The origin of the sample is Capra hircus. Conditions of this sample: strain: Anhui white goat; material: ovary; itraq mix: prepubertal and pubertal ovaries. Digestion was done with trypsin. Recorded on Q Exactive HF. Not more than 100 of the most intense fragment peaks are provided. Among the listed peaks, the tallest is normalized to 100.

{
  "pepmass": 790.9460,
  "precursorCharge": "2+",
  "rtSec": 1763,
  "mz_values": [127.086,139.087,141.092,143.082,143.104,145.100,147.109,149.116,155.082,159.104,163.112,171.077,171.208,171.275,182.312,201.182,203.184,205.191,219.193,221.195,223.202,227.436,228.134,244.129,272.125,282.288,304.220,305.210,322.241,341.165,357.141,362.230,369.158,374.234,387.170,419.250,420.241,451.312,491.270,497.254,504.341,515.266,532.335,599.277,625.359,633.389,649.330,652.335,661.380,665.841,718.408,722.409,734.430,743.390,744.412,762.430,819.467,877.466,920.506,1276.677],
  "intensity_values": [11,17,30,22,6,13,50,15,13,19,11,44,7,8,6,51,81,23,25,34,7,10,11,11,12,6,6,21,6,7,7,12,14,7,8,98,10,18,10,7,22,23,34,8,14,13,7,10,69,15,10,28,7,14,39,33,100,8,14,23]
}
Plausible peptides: {"[+304.2054]-NLETPPC[+71.0371]K[+304.2054]": "90%"}
Monoisotopic mass: 1579.8853 Da
Mass error: -5.0 ppm
Matched intensity: 41%
Cleavages seen: 7 of 7
Neutral mass: 1579.877 Da
Annotated peaks: 305.21 -> tag ion; 369.16 -> int. PPC[+71.0371]; 419.25 -> b1; 451.31 -> y1; 504.34 -> a2; 532.34 -> b2; 625.36 -> y2; 633.39 -> a3; 661.38 -> b3; 722.41 -> y3; 734.43 -> a4; 744.41 -> b4-H2O; 762.43 -> b4; 819.47 -> y4; 920.51 -> y5